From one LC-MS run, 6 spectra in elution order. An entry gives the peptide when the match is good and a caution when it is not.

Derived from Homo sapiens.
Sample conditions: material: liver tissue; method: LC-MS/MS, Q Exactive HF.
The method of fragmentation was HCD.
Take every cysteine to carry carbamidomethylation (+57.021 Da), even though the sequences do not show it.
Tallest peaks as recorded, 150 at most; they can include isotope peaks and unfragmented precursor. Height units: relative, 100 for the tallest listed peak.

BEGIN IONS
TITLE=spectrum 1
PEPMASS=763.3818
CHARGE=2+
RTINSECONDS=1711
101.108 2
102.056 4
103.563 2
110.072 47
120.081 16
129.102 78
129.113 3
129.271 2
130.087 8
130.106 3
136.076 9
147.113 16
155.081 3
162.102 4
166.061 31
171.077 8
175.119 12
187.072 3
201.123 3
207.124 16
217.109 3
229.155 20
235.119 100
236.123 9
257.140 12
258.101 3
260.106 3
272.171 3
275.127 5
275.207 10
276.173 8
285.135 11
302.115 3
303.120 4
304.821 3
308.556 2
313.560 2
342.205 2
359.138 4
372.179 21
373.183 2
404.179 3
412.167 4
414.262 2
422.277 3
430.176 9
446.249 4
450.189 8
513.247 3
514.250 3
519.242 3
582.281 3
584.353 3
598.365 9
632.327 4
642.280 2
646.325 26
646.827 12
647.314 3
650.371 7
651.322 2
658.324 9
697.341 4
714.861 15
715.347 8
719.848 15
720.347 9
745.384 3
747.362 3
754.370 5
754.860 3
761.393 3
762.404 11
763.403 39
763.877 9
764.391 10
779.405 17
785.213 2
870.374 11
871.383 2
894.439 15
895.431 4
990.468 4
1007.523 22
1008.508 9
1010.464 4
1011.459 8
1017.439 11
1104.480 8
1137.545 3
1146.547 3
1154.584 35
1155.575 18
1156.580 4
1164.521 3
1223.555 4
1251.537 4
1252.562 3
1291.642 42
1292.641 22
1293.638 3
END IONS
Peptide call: PHHFLDEGGNFKK (very high)
Molecular formula: C70H100N20O19 | Monoisotopic mass: 1524.7474 Da | Mass error: +1.1 ppm | Share of listed intensity explained: 62% | Neutral mass: 1524.749 Da
Fragment assignments: 147.113 [y(1)], 275.207 [y(2)], 422.277 [y(3)], 650.371 [y(6)], 779.405 [y(7)], 894.439 [y(8)], 1007.523 [y(9)], 1154.584 [y(10)], 1291.642 [y(11)], 646.325 [y(11)(2+)], 714.861 [y(12)(2+)], 235.119 [b(2)], 372.179 [b(3)], 519.242 [b(4)], 632.327 [b(5)], 747.362 [b(6)], 1104.480 [b(10)], 1251.537 [b(11)], 129.102 [y(1)-H2O], 130.087 [y(1)-NH3], 761.393 [y(7)-H2O], 1137.545 [y(10)-NH3], 217.109 [b(2)-H2O], 207.124 [a(2)], 1223.555 [a(11)], 754.370 [precursor-H2O(2+)], 754.860 [precursor-NH3(2+)], 187.072 [int. EG], 257.140 [int. HF-CO], 275.127 [int. HH], 276.173 [int. FK], 285.135 [int. HF], 513.247 [int. HFLD], 101.108 [immonium K], 102.056 [immonium E], 110.072 [immonium H], 120.081 [immonium F], 236.123 [b(2) isotope], 373.183 [b(3) isotope], 646.827 [y(11)(2+) isotope], 1292.641 [y(11) isotope], 1293.638 [y(11) 2nd isotope]

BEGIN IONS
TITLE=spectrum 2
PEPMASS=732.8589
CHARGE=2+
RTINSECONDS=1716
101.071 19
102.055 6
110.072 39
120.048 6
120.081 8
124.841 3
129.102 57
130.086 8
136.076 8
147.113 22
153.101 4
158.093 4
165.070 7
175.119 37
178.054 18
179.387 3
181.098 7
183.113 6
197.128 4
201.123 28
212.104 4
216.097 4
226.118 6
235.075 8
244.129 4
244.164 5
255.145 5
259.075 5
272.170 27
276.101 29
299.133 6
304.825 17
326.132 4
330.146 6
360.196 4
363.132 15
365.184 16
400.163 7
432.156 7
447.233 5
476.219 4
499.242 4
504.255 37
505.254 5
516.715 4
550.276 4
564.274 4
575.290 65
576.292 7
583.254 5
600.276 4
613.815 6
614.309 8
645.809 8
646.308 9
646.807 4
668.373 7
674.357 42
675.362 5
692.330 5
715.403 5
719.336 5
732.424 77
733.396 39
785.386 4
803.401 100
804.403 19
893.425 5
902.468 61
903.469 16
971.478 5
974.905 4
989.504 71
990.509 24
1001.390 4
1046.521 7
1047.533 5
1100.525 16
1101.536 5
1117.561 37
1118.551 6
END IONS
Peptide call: LSM[Oxidation]QSVEVAGSGGAR (very high)
Molecular formula: C58H101N19O23S | Monoisotopic mass: 1463.7038 Da | Mass error: -0.4 ppm | Share of listed intensity explained: 57% | Neutral mass: 1463.703 Da
Fragment assignments: 175.119 [y(1)], 360.196 [y(4)], 447.233 [y(5)], 504.255 [y(6)], 575.290 [y(7)], 674.357 [y(8)], 803.401 [y(9)], 902.468 [y(10)], 989.504 [y(11)], 1117.561 [y(12)], 201.123 [b(2)], 476.219 [b(4)], 158.093 [y(1)-NH3], 785.386 [y(9)-H2O], 971.478 [y(11)-H2O], 1100.525 [y(12)-NH3], 550.276 [y(12)-H2O(2+)], 183.113 [b(2)-H2O], 330.146 [b(3)-H2O], 216.097 [int. QS], 235.075 [int. SM[Oxidation]], 276.101 [int. M[Oxidation]Q], 363.132 [int. SM[Oxidation]Q], 101.071 [immonium Q], 102.055 [immonium E], 505.254 [y(6) isotope], 576.292 [y(7) isotope], 675.362 [y(8) isotope], 804.403 [y(9) isotope], 903.469 [y(10) isotope], 990.509 [y(11) isotope], 1101.536 [y(12)-NH3 isotope]

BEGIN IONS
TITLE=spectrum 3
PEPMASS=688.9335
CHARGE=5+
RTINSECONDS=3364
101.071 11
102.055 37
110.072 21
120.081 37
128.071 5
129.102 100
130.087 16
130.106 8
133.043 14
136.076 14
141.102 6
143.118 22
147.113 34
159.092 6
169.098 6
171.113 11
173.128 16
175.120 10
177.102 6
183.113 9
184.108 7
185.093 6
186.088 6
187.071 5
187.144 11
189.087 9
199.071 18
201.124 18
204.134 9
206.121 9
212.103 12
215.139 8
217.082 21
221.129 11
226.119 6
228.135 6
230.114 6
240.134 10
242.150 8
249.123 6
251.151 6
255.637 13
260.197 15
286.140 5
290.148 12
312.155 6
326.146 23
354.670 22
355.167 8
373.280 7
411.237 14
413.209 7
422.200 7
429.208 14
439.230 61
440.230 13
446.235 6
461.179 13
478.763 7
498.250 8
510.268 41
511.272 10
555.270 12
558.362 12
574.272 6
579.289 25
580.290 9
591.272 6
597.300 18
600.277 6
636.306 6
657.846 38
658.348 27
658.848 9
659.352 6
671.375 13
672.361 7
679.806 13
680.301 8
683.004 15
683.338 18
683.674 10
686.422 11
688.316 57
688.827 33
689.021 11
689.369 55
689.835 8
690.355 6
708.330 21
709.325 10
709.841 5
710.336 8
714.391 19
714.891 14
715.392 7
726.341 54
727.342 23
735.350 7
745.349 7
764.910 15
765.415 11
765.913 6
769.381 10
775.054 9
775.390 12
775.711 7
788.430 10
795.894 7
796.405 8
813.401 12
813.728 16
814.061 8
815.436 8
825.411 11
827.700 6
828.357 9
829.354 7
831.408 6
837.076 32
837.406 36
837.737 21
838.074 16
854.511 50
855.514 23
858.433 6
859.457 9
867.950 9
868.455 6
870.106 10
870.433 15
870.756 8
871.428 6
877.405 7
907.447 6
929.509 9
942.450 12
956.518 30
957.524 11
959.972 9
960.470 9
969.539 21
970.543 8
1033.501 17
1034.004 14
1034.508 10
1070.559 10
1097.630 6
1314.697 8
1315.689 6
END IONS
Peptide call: [Carbamyl]-M[Oxidation]GANIASEVADEKFCETTIGCKDPAQGQLLK (high)
Molecular formula: C143H234N40O52S3 | Monoisotopic mass: 3439.6058 Da | Mass error: +7.4 ppm | Share of listed intensity explained: 40% | Neutral mass: 3439.631 Da
Fragment assignments: 147.113 [y(1)], 260.197 [y(2)], 373.280 [y(3)], 187.144 [y(3)(2+)], 558.362 [y(5)], 686.422 [y(6)], 854.511 [y(8)], 969.539 [y(9)], 1097.630 [y(10)], 1314.697 [y(12)], 657.846 [y(12)(2+)], 714.391 [y(13)(2+)], 764.910 [y(14)(2+)], 815.436 [y(15)(2+)], 959.972 [y(17)(2+)], 1033.501 [y(18)(2+)], 775.054 [y(20)(3+)], 813.401 [y(21)(3+)], 837.076 [y(22)(3+)], 870.106 [y(23)(3+)], 129.102 [y(1)-H2O], 130.087 [y(1)-NH3], 679.806 [b(13)-NH3(2+)], 286.140 [int. VAD], 461.179 [int. GCKD], 101.071 [immonium Q], 102.055 [immonium E], 120.081 [immonium F], 133.043 [immonium C(cam)], 130.106 [y(1)-H2O isotope], 658.348 [y(12)(2+) isotope], 658.848 [y(12)(2+) 2nd isotope], 659.352 [y(12)(2+) 3rd isotope], 714.891 [y(13)(2+) isotope], 715.392 [y(13)(2+) 2nd isotope], 765.415 [y(14)(2+) isotope], 765.913 [y(14)(2+) 2nd isotope], 775.390 [y(20)(3+) isotope], 837.406 [y(22)(3+) isotope], 837.737 [y(22)(3+) 2nd isotope], 838.074 [y(22)(3+) 3rd isotope], 855.514 [y(8) isotope], 870.433 [y(23)(3+) isotope], 960.470 [y(17)(2+) isotope], 970.543 [y(9) isotope], 1034.004 [y(18)(2+) isotope], 1034.508 [y(18)(2+) 2nd isotope], 1315.689 [y(12) isotope]

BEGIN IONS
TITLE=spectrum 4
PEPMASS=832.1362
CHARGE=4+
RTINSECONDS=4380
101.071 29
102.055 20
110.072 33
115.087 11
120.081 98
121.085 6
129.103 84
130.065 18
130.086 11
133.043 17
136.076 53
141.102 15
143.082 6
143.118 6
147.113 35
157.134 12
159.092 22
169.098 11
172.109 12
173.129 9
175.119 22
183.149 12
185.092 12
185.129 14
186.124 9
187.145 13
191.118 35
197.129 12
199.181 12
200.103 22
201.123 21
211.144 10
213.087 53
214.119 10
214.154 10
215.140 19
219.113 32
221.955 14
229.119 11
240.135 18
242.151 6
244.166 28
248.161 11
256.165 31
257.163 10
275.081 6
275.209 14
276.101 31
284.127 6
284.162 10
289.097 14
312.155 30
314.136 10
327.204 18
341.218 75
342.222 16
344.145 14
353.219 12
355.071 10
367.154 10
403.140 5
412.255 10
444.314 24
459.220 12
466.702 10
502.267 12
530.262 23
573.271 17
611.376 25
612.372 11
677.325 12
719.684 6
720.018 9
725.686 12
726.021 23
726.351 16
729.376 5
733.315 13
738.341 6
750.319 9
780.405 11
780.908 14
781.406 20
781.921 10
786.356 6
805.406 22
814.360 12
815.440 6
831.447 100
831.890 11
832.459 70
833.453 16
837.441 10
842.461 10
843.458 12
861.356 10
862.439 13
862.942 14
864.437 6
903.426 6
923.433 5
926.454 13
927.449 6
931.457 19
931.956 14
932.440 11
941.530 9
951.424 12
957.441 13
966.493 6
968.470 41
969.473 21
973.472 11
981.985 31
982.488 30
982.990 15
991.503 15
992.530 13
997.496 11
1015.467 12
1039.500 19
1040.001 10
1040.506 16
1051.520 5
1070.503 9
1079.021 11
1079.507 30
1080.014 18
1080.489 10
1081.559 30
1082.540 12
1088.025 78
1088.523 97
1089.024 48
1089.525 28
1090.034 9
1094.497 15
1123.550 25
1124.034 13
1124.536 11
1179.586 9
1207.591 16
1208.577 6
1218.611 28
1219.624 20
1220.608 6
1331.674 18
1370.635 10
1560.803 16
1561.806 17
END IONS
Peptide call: FAPDVFNCQAPDTGNMEVLHLYGSEEQKK as its M+1 isotope (low) / FAPDVFN[Deamidated]CQAPDTGNMEVLHLYGSEEQKK (very low) / FAPDVFNCQ[Deamidated]APDTGNMEVLHLYGSEEQKK (very low)
Neutral mass: 3324.516 Da (M+1 peak)
Fragment assignments under the best match: 147.113 [y(1)], 275.209 [y(2)], 805.406 [y(7)], 968.470 [y(8)], 1081.559 [y(9)], 1218.611 [y(10)], 780.405 [y(13)(2+)], 931.457 [y(16)(2+)], 981.985 [y(17)(2+)], 1039.500 [y(18)(2+)], 1088.025 [y(19)(2+)], 725.686 [y(19)(3+)], 1123.550 [y(20)(2+)], 932.440 [y(24)(3+)], 219.113 [b(2)], 530.262 [b(5)], 677.325 [b(6)], 129.103 [y(1)-H2O], 130.086 [y(1)-NH3], 973.472 [y(17)-NH3(2+)], 1079.021 [y(19)-H2O(2+)], 1079.507 [y(19)-NH3(2+)], 191.118 [a(2)], 502.267 [a(5)], 831.890 [precursor(4+)], 284.127 [int. APD], 312.155 [int. PDV], 314.136 [int. PDT], 403.140 [int. NCQ], 573.271 [int. PDVFN], 101.071 [immonium Q], 102.055 [immonium E], 110.072 [immonium H], 120.081 [immonium F], 133.043 [immonium C(cam)], 136.076 [immonium Y], 121.085 [immonium F isotope], 726.021 [y(19)(3+) isotope], 726.351 [y(19)(3+) 2nd isotope], 780.908 [y(13)(2+) isotope], 781.406 [y(13)(2+) 2nd isotope], 931.956 [y(16)(2+) isotope], 969.473 [y(8) isotope], 982.488 [y(17)(2+) isotope], 982.990 [y(17)(2+) 2nd isotope], 1040.001 [y(18)(2+) isotope], 1040.506 [y(18)(2+) 2nd isotope], 1080.014 [y(19)-NH3(2+) isotope], 1088.523 [y(19)(2+) isotope], 1089.024 [y(19)(2+) 2nd isotope], 1089.525 [y(19)(2+) 3rd isotope], 1219.624 [y(10) isotope]

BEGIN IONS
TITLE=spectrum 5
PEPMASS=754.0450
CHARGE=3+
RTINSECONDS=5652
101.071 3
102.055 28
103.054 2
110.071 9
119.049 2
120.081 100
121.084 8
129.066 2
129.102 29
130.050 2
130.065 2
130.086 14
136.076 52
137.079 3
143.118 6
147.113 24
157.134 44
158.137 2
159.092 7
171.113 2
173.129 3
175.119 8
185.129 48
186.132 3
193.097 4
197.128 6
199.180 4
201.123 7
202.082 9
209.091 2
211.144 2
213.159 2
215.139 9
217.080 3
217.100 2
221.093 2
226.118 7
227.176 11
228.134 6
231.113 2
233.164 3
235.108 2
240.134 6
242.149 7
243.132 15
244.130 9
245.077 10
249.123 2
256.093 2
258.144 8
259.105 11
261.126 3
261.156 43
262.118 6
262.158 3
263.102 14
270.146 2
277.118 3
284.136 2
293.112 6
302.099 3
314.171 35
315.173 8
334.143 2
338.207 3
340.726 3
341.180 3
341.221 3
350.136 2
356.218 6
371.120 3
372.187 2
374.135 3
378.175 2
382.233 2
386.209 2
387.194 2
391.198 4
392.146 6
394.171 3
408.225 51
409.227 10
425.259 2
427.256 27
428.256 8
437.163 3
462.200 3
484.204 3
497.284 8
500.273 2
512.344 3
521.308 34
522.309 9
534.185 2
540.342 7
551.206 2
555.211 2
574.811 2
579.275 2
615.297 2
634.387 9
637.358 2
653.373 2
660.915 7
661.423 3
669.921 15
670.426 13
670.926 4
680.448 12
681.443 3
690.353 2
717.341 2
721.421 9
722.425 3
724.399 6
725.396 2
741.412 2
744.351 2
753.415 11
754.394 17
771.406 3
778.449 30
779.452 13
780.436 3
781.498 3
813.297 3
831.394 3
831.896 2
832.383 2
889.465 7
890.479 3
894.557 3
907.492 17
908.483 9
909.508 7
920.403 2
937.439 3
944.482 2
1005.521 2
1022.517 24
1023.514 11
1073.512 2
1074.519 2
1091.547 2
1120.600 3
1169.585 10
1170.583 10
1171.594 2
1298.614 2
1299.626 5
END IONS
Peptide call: ALELLNSGYEFDEGSIIFNK as its M+1 isotope (high)
Molecular formula: C103H155N23O34 | Monoisotopic mass: 2258.1107 Da | Share of listed intensity explained: 75% | Neutral mass: 2259.113 Da (M+1 peak)
Fragment assignments: 147.113 [y(1)], 261.156 [y(2)], 408.225 [y(3)], 521.308 [y(4)], 634.387 [y(5)], 721.421 [y(6)], 778.449 [y(7)], 907.492 [y(8)], 1022.517 [y(9)], 1169.585 [y(10)], 1298.614 [y(11)], 185.129 [b(2)], 314.171 [b(3)], 427.256 [b(4)], 540.342 [b(5)], 741.412 [b(7)], 129.102 [y(1)-H2O], 130.086 [y(1)-NH3], 244.130 [y(2)-NH3], 391.198 [y(3)-NH3], 637.358 [b(6)-NH3], 780.436 [b(8)-H2O], 944.482 [b(9)-NH3], 1073.512 [b(10)-NH3], 157.134 [a(2)], 512.344 [a(5)], 173.129 [int. SI-CO], 193.097 [int. GY-CO], 199.180 [int. LL-CO], 201.123 [int. SI], 202.082 [int. NS], 215.139 [int. LE-CO], 221.093 [int. GY], 227.176 [int. LL], 228.134 [int. LN], 235.108 [int. FD-CO], 240.134 [int. GSI-H2O], 243.132 [int. LE], 245.077 [int. DE], 249.123 [int. EF-CO], 258.144 [int. GSI], 259.105 [int. NSG], 262.118 [int. FN], 263.102 [int. FD], 277.118 [int. EF], 293.112 [int. YE], 302.099 [int. DEG], 338.207 [int. LEL-H2O], 341.221 [int. LLN], 350.136 [int. GYE], 356.218 [int. LEL], 372.187 [int. LNSG], 374.135 [int. EFD-H2O], 392.146 [int. EFD], 555.211 [int. YEFD], 102.055 [immonium E], 120.081 [immonium F], 136.076 [immonium Y], 121.084 [immonium F isotope], 137.079 [immonium Y isotope], 158.137 [a(2) isotope], 186.132 [b(2) isotope], 262.158 [y(2) isotope], 315.173 [b(3) isotope], 409.227 [y(3) isotope], 428.256 [b(4) isotope], 522.309 [y(4) isotope], 722.425 [y(6) isotope], 779.452 [y(7) isotope], 1023.514 [y(9) isotope], 1074.519 [b(10)-NH3 isotope], 1170.583 [y(10) isotope], 1171.594 [y(10) 2nd isotope], 1299.626 [y(11) isotope]

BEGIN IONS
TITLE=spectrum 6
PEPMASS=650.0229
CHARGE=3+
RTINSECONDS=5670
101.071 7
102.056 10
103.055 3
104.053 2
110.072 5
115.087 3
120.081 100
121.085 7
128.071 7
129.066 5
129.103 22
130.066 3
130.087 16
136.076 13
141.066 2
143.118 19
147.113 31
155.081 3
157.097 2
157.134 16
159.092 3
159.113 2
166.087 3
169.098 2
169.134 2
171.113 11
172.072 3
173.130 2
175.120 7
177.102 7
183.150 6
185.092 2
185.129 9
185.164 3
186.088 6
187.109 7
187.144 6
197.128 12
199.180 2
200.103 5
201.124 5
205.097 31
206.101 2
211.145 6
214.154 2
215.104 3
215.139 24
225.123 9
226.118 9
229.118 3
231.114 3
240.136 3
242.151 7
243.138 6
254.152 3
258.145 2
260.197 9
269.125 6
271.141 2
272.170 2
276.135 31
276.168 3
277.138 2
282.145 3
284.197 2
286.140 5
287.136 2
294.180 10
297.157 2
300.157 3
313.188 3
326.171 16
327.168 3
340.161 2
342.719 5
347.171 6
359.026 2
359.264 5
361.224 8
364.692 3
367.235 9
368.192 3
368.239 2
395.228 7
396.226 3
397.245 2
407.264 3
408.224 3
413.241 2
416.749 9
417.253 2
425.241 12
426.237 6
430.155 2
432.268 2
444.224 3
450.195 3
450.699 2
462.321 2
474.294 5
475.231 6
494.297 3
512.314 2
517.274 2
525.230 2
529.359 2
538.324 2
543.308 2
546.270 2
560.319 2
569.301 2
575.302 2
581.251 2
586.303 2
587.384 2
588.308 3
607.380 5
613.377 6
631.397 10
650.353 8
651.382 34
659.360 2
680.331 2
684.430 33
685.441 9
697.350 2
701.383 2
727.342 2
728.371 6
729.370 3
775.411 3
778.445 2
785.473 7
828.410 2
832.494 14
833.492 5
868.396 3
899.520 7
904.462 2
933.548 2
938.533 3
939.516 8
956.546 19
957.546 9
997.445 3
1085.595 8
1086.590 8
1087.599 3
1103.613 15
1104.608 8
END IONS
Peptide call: FGAIAGAASVFGNTPLDVIK (very high)
Molecular formula: C90H142N22O26 | Monoisotopic mass: 1947.0466 Da | Mass error: +0.2 ppm | Share of listed intensity explained: 55% | Neutral mass: 1947.047 Da
Fragment assignments: 147.113 [y(1)], 260.197 [y(2)], 359.264 [y(3)], 474.294 [y(4)], 587.384 [y(5)], 684.430 [y(6)], 342.719 [y(6)(2+)], 785.473 [y(7)], 899.520 [y(8)], 956.546 [y(9)], 1103.613 [y(10)], 205.097 [b(2)], 276.135 [b(3)], 517.274 [b(6)], 588.308 [b(7)], 129.103 [y(1)-H2O], 130.087 [y(1)-NH3], 938.533 [y(9)-H2O], 939.516 [y(9)-NH3], 1085.595 [y(10)-H2O], 543.308 [y(10)-H2O(2+)], 728.371 [b(9)-H2O], 177.102 [a(2)], 560.319 [a(7)], 101.071 [int. GA-CO], 129.066 [int. GA], 157.134 [int. AI-CO], 159.113 [int. SV-CO], 169.098 [int. SV-H2O], 172.072 [int. GN], 183.150 [int. PL-CO], 185.129 [int. AI], 187.109 [int. SV], 200.103 [int. AGA], 201.124 [int. LD-CO], 211.145 [int. PL], 215.104 [int. DV], 229.118 [int. LD], 240.136 [int. ASV-H2O], 242.151 [int. GAI], 258.145 [int. ASV], 271.141 [int. AGAA], 287.136 [int. GAAS], 313.188 [int. GAIA], 326.171 [int. PLD], 425.241 [int. PLDV], 426.237 [int. NTPL], 538.324 [int. PLDVI], 120.081 [immonium F], 121.085 [immonium F isotope], 206.101 [b(2) isotope], 277.138 [b(3) isotope], 729.370 [b(9)-H2O isotope], 957.546 [y(9) isotope], 1086.590 [y(10)-H2O isotope], 1087.599 [y(10)-H2O 2nd isotope], 1104.608 [y(10) isotope]